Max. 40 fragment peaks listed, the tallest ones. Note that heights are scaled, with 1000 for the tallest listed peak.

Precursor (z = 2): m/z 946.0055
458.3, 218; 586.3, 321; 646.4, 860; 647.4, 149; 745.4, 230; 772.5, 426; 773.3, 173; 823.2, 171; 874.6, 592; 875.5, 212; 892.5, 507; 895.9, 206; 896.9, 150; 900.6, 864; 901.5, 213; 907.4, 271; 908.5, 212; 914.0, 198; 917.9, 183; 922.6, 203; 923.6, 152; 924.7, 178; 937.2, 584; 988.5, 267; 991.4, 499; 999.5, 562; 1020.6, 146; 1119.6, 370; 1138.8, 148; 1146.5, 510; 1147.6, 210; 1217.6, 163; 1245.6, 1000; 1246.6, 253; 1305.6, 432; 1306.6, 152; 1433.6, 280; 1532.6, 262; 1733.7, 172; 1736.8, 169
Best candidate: [+229.1629]-EVQWQVFVPSAESR
Estimated confidence: high
Mods: a TMT 6/10/11-plex tag on the N-terminus; Elemental formula: C83[13C]4H132N21[15N]O25; Monoisotopic mass: 1889.9839 Da; Precursor error: +6.7 ppm; Explained intensity: 72%; Bond coverage: 8 of 13; Protein's organism: Mus musculus
Peaks accounted for:
mz,ion
646.4,y6
745.4,y7
892.5,y8
991.4,y9
1119.6,y10
1305.6,y11
1433.6,y12
1532.6,y13
458.3,b2
586.3,b3
772.5,b4
900.6,b5
999.5,b6
1146.5,b7
1245.6,b8
1217.6,a8
937.2,precursor-H2O(2+)
647.4,y6 M+1
773.3,b4 M+1
901.5,b5 M+1
1147.6,b7 M+1
1246.6,b8 M+1
1306.6,y11 M+1

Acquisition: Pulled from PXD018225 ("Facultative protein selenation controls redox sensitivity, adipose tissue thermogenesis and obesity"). The biological source of the sample is Mus musculus. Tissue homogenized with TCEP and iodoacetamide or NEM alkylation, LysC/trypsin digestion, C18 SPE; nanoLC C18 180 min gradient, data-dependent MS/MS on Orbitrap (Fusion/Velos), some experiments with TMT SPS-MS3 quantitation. Peptides were produced with trypsin as the protease. Acquisition details: instrument LTQ Orbitrap Velos, fragmentation CID. Fragment tolerance: 0.5 m/z.